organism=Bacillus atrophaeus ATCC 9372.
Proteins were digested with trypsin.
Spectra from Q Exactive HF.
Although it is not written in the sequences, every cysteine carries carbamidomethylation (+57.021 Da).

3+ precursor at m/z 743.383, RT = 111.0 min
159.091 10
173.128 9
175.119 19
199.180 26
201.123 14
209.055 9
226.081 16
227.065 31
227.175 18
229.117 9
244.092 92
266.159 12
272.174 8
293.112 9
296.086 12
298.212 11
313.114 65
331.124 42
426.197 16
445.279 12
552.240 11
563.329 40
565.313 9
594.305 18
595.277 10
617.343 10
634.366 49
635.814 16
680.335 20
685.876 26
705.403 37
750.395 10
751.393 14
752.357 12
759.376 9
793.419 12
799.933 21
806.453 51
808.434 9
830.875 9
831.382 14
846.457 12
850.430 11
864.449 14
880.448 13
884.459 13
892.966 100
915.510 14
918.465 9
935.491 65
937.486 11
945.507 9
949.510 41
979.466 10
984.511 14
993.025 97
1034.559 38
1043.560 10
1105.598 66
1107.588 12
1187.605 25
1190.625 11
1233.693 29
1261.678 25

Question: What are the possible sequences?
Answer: DQSLGEVEHKAVETAAGFLAR
Reliability: almost certain, 99%
Runners-up: none in contention

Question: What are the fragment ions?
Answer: 175.119 [y1]; 563.329 [y5]; 634.366 [y6]; 705.403 [y7]; 806.453 [y8]; 935.491 [y9]; 1034.559 [y10]; 1105.598 [y11]; 1233.693 [y12]; 685.876 [y13^2]; 750.395 [y14^2]; 799.933 [y15^2]; 864.449 [y16^2]; 892.966 [y17^2]; 949.510 [y18^2]; 993.025 [y19^2]; 244.092 [b2]; 331.124 [b3]; 918.465 [y9-17]; 884.459 [y17-17^2]; 984.511 [y19-17^2]; 226.081 [b2-18]; 227.065 [b2-17]; 313.114 [b3-18]; 426.197 [b4-18]; 173.128 [internal-SL-28]; 201.123 [internal-SL]; 229.117 [internal-EV]; 266.159 [internal-HK]